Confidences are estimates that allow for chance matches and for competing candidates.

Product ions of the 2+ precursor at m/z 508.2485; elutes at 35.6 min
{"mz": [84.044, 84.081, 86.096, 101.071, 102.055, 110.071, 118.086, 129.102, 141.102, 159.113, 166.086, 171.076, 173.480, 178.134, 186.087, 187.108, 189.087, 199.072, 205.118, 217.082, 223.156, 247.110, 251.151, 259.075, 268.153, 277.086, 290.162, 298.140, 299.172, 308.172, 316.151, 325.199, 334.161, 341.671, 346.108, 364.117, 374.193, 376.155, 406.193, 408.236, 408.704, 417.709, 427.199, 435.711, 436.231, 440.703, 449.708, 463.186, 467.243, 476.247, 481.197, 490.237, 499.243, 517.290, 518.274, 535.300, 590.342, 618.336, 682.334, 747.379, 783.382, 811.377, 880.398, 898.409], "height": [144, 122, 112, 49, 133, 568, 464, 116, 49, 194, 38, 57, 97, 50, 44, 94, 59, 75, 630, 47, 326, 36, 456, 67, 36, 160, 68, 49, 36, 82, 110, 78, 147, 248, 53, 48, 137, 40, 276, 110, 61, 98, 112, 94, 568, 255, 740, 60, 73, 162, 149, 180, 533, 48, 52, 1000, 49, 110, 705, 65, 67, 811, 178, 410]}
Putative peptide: HLGQVM[Oxidation]ESV
Estimated confidence: very strong
Chemical formula: C42H70N12O15S; Matched intensity: 87%; Backbone bonds with an ion: 7 of 8; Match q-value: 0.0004; Protein match: Golgin subfamily A member 2 (GOLGA2, Q08379); Location: 378-386; Taxon: Homo sapiens; Precursor neutral mass: 1014.482 Da
Interpreted peaks:
  84.044 imm(E-H2O)
  86.096 imm(L/I)
  101.071 imm(Q)
  102.055 imm(E)
  110.071 imm(H)
  118.086 y1
  186.087 GQ internal
  187.108 y2-H2O
  189.087 ES-CO internal
  199.072 ES-H2O internal
  205.118 y2
  217.082 ES internal
  223.156 a2
  247.110 VM[Oxidation] internal
  251.151 b2
  259.075 M[Oxidation]E-H2O internal
  268.153 b5++
  277.086 M[Oxidation]E internal
  290.162 b3-H2O
  299.172 LGQ internal
  308.172 b3
  316.151 y3-H2O
  334.161 y3
  341.671 b6++
  346.108 M[Oxidation]ES-H2O internal
  364.117 M[Oxidation]ES internal
  376.155 VM[Oxidation]E internal
  406.193 b7++
  408.236 a4
  436.231 b4
  440.703 b8-H2O++
  449.708 b8++
  463.186 y4-H2O
  476.247 prec-CH4SO++
  481.197 y4
  499.243 prec-H2O++
  517.290 b5-H2O
  518.274 b5-NH3
  535.300 b5
  618.336 b6-CH4SO
  682.334 b6
  747.379 b7-CH4SO
  783.382 a7
  811.377 b7
  880.398 b8-H2O
  898.409 b8

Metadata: Organism: Homo sapiens. Sample conditions: run type: fraction series; strain: SK-N-MC expressing HLA-A*02:01; material: cells; health: Ewing sarcoma; treatment: interferon gamma; dose: 100 IU/mL; time: 24 h; extract: HLA class I peptides (bb7.2 immunoprecipitation); fraction: 7. Protease: none. Fragmentation: HCD; instrument: Orbitrap Fusion.